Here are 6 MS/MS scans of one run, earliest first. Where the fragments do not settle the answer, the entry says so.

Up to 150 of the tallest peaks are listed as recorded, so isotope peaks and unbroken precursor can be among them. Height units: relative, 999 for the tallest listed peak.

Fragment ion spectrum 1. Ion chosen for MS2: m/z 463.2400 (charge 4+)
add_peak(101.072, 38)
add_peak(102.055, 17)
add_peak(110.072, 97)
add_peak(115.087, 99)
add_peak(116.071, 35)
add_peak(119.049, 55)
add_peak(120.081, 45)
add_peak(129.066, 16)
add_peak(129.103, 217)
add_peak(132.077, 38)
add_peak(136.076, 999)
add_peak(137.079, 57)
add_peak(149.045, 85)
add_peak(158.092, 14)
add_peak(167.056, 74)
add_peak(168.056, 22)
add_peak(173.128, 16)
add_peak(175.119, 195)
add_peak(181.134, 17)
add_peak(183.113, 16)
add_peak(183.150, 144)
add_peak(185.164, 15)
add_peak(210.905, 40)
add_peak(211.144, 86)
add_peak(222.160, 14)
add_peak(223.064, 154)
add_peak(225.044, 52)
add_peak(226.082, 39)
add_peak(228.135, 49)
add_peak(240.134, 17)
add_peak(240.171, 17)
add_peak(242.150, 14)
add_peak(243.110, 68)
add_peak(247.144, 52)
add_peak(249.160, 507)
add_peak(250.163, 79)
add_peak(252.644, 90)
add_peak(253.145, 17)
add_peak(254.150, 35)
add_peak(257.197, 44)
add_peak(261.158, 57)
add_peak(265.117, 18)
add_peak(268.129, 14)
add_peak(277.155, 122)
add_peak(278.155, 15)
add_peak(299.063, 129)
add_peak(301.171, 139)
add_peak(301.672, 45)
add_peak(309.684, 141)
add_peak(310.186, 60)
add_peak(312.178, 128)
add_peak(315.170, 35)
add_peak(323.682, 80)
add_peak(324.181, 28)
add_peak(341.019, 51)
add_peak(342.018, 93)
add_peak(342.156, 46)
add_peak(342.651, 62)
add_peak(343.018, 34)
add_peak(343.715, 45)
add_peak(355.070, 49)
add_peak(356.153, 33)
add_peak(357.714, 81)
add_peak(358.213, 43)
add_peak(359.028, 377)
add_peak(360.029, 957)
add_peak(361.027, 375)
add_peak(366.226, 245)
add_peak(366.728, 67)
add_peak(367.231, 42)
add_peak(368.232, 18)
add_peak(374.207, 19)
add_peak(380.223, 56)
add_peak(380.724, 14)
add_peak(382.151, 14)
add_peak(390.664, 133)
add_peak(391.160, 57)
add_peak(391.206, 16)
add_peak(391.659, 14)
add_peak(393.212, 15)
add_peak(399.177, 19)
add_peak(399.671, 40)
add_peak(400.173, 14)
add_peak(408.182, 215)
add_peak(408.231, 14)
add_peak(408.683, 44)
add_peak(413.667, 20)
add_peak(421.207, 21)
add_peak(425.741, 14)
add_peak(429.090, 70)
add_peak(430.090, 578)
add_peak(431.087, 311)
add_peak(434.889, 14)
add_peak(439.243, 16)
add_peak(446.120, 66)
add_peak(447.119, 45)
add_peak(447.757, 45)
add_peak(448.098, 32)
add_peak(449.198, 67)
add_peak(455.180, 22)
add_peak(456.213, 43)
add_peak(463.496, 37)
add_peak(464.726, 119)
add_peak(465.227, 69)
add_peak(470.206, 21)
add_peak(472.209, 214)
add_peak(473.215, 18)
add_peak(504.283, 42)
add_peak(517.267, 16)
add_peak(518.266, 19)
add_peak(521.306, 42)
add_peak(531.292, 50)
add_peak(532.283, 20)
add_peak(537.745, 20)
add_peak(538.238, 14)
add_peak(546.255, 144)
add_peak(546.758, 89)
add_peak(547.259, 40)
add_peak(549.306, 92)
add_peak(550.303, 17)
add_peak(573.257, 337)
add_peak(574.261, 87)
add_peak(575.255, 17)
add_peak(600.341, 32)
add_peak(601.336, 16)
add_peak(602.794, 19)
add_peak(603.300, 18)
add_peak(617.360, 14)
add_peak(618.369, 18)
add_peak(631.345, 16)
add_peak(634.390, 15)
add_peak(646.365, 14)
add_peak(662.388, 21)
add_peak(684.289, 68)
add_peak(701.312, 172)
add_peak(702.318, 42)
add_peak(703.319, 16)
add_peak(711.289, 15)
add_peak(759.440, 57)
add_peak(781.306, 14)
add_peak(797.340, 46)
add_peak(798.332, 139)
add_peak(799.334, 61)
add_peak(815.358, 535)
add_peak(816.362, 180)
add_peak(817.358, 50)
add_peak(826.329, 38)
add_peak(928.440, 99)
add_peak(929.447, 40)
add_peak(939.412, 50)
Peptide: KKEYPLYINQTC(+57.02)HR
Probability correct: 99%
Ions assigned:
| m/z | ion |
|---|---|
| 175.119 | y1 |
| 312.178 | y2 |
| 472.209 | y3 |
| 573.257 | y4 |
| 701.312 | y5 |
| 815.358 | y6 |
| 408.182 | y6^2 |
| 928.440 | y7 |
| 546.255 | y8^2 |
| 602.794 | y9^2 |
| 257.197 | b2 |
| 129.103 | b2^2 |
| 549.306 | b4 |
| 323.682 | b5^2 |
| 759.440 | b6 |
| 380.223 | b6^2 |
| 158.092 | y1-NH3 |
| 455.180 | y3-NH3 |
| 684.289 | y5-NH3 |
| 342.156 | y5-H2O^2 |
| 342.651 | y5-NH3^2 |
| 797.340 | y6-H2O |
| 798.332 | y6-NH3 |
| 399.177 | y6-H2O^2 |
| 399.671 | y6-NH3^2 |
| 456.213 | y7-NH3^2 |
| 537.745 | y8-NH3^2 |
| 240.171 | b2-NH3 |
| 531.292 | b4-H2O |
| 532.283 | b4-NH3 |
| 315.170 | b5-NH3^2 |
| 521.306 | a4 |
| 374.207 | internal YPL |
| 421.207 | internal KEY |
| 504.283 | internal LYIN |
| 601.336 | internal PLYIN |
| 101.072 | immonium Q |
| 102.055 | immonium E |
| 110.072 | immonium H |
| 136.076 | immonium Y |
| 137.079 | immonium Y iso1 |
| 324.181 | b5^2 iso1 |
| 380.724 | b6^2 iso1 |
| 400.173 | y6-NH3^2 iso1 |
| 408.683 | y6^2 iso1 |
| 473.215 | y3 iso1 |
| 546.758 | y8^2 iso1 |
| 547.259 | y8^2 iso2 |
| 574.261 | y4 iso1 |
| 603.300 | y9^2 iso1 |
| 702.318 | y5 iso1 |
| 703.319 | y5 iso2 |
| 799.334 | y6-NH3 iso1 |
| 816.362 | y6 iso1 |
| 929.447 | y7 iso1 |

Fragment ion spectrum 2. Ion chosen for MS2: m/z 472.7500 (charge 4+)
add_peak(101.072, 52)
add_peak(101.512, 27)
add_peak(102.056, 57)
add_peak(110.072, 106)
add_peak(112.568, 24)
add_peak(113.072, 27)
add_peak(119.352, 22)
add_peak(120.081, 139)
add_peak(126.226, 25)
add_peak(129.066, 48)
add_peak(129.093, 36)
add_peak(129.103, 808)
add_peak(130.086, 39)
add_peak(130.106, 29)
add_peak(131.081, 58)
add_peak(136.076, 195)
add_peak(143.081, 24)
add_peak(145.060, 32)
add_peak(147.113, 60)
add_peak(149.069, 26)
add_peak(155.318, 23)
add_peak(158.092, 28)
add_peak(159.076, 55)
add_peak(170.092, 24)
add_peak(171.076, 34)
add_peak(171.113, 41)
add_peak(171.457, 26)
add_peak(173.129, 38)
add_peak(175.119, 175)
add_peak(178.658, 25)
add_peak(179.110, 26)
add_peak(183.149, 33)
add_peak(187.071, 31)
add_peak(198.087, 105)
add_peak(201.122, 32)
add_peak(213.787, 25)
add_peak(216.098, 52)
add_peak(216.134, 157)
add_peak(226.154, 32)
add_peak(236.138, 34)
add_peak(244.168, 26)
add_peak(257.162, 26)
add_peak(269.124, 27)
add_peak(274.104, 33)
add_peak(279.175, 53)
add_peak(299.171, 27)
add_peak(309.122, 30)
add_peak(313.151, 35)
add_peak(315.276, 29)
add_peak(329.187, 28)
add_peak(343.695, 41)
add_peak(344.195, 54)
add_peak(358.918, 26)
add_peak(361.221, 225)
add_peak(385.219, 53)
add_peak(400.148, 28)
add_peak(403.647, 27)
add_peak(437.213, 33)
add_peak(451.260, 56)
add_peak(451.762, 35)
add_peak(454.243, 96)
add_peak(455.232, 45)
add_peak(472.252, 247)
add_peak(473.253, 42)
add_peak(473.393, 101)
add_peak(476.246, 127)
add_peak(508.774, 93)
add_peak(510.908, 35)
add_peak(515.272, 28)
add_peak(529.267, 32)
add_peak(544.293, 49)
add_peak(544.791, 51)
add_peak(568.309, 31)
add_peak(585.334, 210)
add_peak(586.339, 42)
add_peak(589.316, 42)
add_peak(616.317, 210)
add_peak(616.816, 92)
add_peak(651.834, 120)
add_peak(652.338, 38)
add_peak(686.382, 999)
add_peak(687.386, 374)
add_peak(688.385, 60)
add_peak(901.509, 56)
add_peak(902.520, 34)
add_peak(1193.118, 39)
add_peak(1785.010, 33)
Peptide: KQQSIAGSADSKPIDVSR picked at isotope +1
Probability correct: 80%
Could also be: KQQ(+0.98)SIAGSADSKPIDVSR - 5%
Either deamidation, or the instrument picked a heavier isotope.
Ions assigned, assuming the first:
| m/z | ion |
|---|---|
| 175.119 | y1 |
| 361.221 | y3 |
| 476.246 | y4 |
| 686.382 | y6 |
| 343.695 | y6^2 |
| 901.509 | y8 |
| 451.260 | y8^2 |
| 508.774 | y9^2 |
| 544.293 | y10^2 |
| 616.317 | y12^2 |
| 651.834 | y13^2 |
| 257.162 | b2 |
| 385.219 | b3 |
| 585.334 | b5 |
| 158.092 | y1-NH3 |
| 344.195 | y3-NH3 |
| 454.243 | b4-H2O |
| 568.309 | b5-NH3 |
| 129.066 | internal AG |
| 131.081 | internal SA-CO |
| 145.060 | internal GS |
| 159.076 | internal SA |
| 173.129 | internal SI-CO |
| 187.071 | internal AD |
| 198.087 | internal QS-H2O |
| 201.122 | internal SI |
| 216.098 | internal QS |
| 216.134 | internal SK |
| 226.154 | internal KP |
| 274.104 | internal SAD |
| 101.072 | immonium Q |
| 451.762 | y8^2 iso1 |
| 544.791 | y10^2 iso1 |
| 586.339 | b5 iso1 |
| 616.816 | y12^2 iso1 |
| 652.338 | y13^2 iso1 |
| 687.386 | y6 iso1 |
| 688.385 | y6 iso2 |
| 902.520 | y8 iso1 |

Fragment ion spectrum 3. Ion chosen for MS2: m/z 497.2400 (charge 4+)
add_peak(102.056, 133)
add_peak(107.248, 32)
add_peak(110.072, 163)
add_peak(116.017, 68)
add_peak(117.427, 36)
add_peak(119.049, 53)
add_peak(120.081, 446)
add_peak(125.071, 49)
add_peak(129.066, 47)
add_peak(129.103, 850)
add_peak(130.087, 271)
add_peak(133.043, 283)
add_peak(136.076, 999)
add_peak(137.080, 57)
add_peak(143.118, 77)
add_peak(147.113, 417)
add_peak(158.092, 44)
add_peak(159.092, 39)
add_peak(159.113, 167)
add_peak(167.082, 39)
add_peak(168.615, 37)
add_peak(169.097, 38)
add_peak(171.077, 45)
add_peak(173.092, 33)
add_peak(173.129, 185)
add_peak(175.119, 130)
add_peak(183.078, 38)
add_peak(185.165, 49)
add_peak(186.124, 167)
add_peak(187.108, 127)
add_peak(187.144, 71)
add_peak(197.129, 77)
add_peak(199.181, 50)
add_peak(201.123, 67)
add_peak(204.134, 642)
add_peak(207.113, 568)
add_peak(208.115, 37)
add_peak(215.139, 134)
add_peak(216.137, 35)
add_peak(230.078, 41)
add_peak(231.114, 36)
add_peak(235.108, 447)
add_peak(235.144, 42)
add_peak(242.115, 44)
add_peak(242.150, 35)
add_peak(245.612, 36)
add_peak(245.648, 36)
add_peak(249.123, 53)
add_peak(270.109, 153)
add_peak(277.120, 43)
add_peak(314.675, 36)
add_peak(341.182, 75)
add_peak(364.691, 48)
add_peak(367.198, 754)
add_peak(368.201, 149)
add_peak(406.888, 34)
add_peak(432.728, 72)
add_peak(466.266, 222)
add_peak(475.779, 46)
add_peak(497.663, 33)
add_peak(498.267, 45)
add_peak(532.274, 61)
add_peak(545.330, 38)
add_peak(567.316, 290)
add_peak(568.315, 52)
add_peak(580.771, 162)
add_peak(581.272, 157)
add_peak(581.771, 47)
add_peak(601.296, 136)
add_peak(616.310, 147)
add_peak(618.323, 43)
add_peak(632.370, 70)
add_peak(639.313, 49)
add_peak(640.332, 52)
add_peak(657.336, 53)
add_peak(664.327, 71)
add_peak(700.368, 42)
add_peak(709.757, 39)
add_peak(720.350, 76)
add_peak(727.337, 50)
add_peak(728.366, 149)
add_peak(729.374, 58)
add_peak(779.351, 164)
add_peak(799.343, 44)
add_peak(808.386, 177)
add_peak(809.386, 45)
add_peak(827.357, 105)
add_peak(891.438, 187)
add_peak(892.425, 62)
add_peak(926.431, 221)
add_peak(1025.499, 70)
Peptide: AYVKEHYPN(+0.98)GVC(+57.02)TVYGK
Probability correct: 99%
Ions assigned:
| m/z | ion |
|---|---|
| 147.113 | y1 |
| 204.134 | y2 |
| 367.198 | y3 |
| 466.266 | y4 |
| 567.316 | y5 |
| 235.108 | b2 |
| 364.691 | b6^2 |
| 891.438 | b7 |
| 580.771 | b10^2 |
| 129.103 | y1-H2O |
| 130.087 | y1-NH3 |
| 186.124 | y2-H2O |
| 187.108 | y2-NH3 |
| 207.113 | a2 |
| 173.129 | internal TV-CO |
| 201.123 | internal TV |
| 270.109 | internal PN(+0.98)G |
| 102.056 | immonium E |
| 110.072 | immonium H |
| 133.043 | immonium C(cam) |
| 136.076 | immonium Y |
| 137.080 | immonium Y iso1 |
| 208.115 | a2 iso1 |
| 368.201 | y3 iso1 |
| 568.315 | y5 iso1 |
| 581.272 | b10^2 iso1 |
| 581.771 | b10^2 iso2 |

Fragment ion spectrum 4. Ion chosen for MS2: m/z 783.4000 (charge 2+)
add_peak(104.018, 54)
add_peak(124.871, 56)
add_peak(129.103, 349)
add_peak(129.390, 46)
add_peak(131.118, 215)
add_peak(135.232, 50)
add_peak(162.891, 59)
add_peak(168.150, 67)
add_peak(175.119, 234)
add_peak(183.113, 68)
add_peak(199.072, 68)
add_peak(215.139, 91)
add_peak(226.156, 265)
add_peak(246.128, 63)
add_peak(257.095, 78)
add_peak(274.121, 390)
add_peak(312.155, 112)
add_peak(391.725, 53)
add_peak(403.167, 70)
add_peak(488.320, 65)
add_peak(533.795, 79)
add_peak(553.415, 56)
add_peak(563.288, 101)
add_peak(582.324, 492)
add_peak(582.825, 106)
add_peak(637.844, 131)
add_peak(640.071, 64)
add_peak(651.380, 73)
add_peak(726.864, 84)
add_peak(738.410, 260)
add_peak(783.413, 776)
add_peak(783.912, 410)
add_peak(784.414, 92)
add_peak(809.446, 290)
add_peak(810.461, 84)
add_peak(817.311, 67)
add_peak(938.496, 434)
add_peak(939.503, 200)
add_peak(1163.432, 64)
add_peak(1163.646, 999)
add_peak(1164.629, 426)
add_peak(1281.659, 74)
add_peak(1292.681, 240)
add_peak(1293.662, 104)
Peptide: LC(+57.02)EPKEASYSLIR
Probability correct: 99%
Ions assigned:
| m/z | ion |
|---|---|
| 175.119 | y1 |
| 488.320 | y4 |
| 651.380 | y5 |
| 738.410 | y6 |
| 809.446 | y7 |
| 938.496 | y8 |
| 533.795 | y9^2 |
| 1163.646 | y10 |
| 582.324 | y10^2 |
| 1292.681 | y11 |
| 726.864 | y12^2 |
| 274.121 | b2 |
| 403.167 | b3 |
| 637.844 | y11-H2O^2 |
| 246.128 | a2 |
| 226.156 | internal PK |
| 582.825 | y10^2 iso1 |
| 939.503 | y8 iso1 |

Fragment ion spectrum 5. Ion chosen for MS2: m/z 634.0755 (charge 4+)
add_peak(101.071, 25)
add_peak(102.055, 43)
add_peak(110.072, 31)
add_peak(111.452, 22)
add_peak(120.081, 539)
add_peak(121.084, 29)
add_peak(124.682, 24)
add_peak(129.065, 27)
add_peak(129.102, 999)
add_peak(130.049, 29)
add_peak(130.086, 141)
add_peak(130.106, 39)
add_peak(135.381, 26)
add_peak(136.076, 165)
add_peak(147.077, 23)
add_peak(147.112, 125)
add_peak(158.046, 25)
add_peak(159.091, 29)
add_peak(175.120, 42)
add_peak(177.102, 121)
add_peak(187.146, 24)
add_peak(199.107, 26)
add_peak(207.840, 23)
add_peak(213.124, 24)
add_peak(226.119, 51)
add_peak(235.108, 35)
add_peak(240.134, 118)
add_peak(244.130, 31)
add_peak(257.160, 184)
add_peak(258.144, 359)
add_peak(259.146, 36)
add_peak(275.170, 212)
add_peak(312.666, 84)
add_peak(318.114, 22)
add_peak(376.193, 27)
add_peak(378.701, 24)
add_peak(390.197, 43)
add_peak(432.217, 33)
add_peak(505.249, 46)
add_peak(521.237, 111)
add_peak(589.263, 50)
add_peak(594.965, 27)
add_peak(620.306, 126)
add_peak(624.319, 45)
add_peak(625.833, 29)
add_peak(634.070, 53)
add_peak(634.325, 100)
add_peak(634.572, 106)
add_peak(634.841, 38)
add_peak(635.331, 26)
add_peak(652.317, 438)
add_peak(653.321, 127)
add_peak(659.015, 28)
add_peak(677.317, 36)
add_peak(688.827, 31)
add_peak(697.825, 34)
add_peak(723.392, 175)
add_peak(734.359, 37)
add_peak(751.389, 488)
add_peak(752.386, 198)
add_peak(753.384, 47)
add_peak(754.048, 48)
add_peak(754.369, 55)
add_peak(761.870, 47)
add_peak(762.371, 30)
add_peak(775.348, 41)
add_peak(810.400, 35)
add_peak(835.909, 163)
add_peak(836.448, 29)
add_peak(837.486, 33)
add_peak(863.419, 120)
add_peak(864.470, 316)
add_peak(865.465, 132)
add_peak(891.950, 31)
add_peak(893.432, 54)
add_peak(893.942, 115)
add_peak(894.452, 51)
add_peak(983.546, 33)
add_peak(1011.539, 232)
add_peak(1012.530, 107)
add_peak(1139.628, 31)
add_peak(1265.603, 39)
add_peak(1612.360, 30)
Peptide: SRGFGFVLFKESESVDKVMDQK
Probability correct: 99%
Ions assigned:
| m/z | ion |
|---|---|
| 147.112 | y1 |
| 275.170 | y2 |
| 390.197 | y3 |
| 521.237 | y4 |
| 620.306 | y5 |
| 863.419 | y7 |
| 432.217 | y7^2 |
| 1265.603 | y11 |
| 697.825 | y12^2 |
| 761.870 | y13^2 |
| 891.950 | y15^2 |
| 594.965 | y15^3 |
| 505.249 | b5 |
| 652.317 | b6 |
| 751.389 | b7 |
| 376.193 | b7^2 |
| 864.470 | b8 |
| 1011.539 | b9 |
| 1139.628 | b10 |
| 893.432 | b16^2 |
| 129.102 | y1-H2O |
| 130.086 | y1-NH3 |
| 257.160 | y2-H2O |
| 258.144 | y2-NH3 |
| 688.827 | y12-H2O^2 |
| 734.359 | b7-NH3 |
| 625.833 | b11-H2O^2 |
| 624.319 | a6 |
| 723.392 | a7 |
| 983.546 | a9 |
| 634.070 | prec^4 |
| 244.130 | internal DK |
| 101.071 | immonium Q |
| 102.055 | immonium E |
| 120.081 | immonium F |
| 121.084 | immonium F iso1 |
| 130.106 | y1-H2O iso1 |
| 259.146 | y2-NH3 iso1 |
| 634.325 | prec^4 iso1 |
| 634.572 | prec^4 iso2 |
| 653.321 | b6 iso1 |
| 752.386 | b7 iso1 |
| 753.384 | b7 iso2 |
| 762.371 | y13^2 iso1 |
| 893.942 | b16^2 iso1 |

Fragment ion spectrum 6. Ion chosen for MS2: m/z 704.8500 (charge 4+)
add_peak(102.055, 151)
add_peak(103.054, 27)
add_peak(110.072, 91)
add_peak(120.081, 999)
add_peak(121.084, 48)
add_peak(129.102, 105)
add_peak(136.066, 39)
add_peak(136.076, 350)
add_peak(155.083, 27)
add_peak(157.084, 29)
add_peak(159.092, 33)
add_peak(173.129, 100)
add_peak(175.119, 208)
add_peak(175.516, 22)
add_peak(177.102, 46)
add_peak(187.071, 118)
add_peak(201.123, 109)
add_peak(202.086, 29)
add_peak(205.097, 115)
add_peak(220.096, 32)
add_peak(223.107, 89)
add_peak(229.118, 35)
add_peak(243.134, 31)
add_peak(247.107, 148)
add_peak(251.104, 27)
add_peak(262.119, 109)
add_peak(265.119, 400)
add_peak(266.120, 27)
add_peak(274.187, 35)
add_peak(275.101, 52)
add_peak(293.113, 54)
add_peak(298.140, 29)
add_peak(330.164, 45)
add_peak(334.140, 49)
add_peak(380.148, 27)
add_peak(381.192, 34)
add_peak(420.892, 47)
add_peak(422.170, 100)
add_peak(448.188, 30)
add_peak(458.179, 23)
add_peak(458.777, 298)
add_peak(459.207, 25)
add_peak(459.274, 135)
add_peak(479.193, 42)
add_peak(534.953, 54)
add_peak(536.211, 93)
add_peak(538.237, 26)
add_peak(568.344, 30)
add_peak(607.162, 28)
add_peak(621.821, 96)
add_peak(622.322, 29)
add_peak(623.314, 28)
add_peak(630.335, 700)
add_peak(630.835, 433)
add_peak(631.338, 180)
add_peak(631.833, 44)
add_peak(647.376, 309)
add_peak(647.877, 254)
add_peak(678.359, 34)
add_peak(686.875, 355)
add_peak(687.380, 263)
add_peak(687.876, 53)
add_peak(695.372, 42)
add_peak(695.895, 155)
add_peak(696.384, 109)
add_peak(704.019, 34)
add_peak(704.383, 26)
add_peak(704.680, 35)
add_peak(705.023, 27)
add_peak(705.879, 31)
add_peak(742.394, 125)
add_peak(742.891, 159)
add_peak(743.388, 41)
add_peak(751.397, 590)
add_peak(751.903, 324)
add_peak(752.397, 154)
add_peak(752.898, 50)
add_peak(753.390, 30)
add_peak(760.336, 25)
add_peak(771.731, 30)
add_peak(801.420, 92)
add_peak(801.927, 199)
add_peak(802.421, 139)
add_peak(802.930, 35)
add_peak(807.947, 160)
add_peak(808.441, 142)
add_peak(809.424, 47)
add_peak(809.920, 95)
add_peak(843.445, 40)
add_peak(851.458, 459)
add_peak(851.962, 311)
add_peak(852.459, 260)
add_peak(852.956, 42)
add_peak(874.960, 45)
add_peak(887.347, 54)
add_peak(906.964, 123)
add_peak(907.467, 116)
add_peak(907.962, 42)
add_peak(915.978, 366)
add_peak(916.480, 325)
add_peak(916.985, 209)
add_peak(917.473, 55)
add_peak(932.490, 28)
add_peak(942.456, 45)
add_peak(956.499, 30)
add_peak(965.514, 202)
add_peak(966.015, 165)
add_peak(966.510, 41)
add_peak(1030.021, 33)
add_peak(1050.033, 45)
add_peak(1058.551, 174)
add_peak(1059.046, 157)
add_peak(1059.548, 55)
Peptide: EYFGGFGEVESIELPMDNKTNKRR
Probability correct: 99%
Ions assigned:
| m/z | ion |
|---|---|
| 175.119 | y1 |
| 458.777 | y7^2 |
| 630.335 | y10^2 |
| 686.875 | y11^2 |
| 751.397 | y12^2 |
| 807.947 | y13^2 |
| 851.458 | y14^2 |
| 915.978 | y15^2 |
| 965.514 | y16^2 |
| 1030.021 | y17^2 |
| 1058.551 | y18^2 |
| 293.113 | b2 |
| 887.347 | b8 |
| 621.821 | y10-NH3^2 |
| 678.359 | y11-NH3^2 |
| 742.394 | y12-H2O^2 |
| 742.891 | y12-NH3^2 |
| 906.964 | y15-H2O^2 |
| 956.499 | y16-H2O^2 |
| 1050.033 | y18-NH3^2 |
| 275.101 | b2-H2O |
| 422.170 | b3-H2O |
| 479.193 | b4-H2O |
| 536.211 | b5-H2O |
| 102.055 | a1 |
| 265.119 | a2 |
| 173.129 | internal SI-CO |
| 177.102 | internal FG-CO |
| 187.071 | internal GE |
| 201.123 | internal SI |
| 205.097 | internal FG |
| 229.118 | internal EV |
| 243.134 | internal IE |
| 262.119 | internal FGG |
| 330.164 | internal ESI |
| 334.140 | internal FGE |
| 459.207 | internal ESIE |
| 120.081 | immonium F |
| 136.076 | immonium Y |
| 121.084 | immonium F iso1 |
| 266.120 | a2 iso1 |
| 622.322 | y10-NH3^2 iso1 |
| 630.835 | y10^2 iso1 |
| 631.338 | y10^2 iso2 |
| 687.380 | y11^2 iso1 |
| 687.876 | y11^2 iso2 |
| 743.388 | y12-NH3^2 iso1 |
| 751.903 | y12^2 iso1 |
| 808.441 | y13^2 iso1 |
| 851.962 | y14^2 iso1 |
| 852.459 | y14^2 iso2 |
| 852.956 | y14^2 iso3 |
| 907.467 | y15-H2O^2 iso1 |
| 907.962 | y15-H2O^2 iso2 |
| 916.480 | y15^2 iso1 |
| 916.985 | y15^2 iso2 |
| 966.015 | y16^2 iso1 |
| 966.510 | y16^2 iso2 |
| 1059.046 | y18^2 iso1 |
| 1059.548 | y18^2 iso2 |

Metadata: Derived from Homo sapiens. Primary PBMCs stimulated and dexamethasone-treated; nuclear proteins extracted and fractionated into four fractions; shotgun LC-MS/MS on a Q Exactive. Sample details: material: peripheral blood mononuclear cells; treatment: inflammatory stimulation plus dexamethasone; extract: nuclear proteins; method: Q Exactive LC-MS/MS. Proteins were cut into peptides with trypsin. Fragmentation by HCD.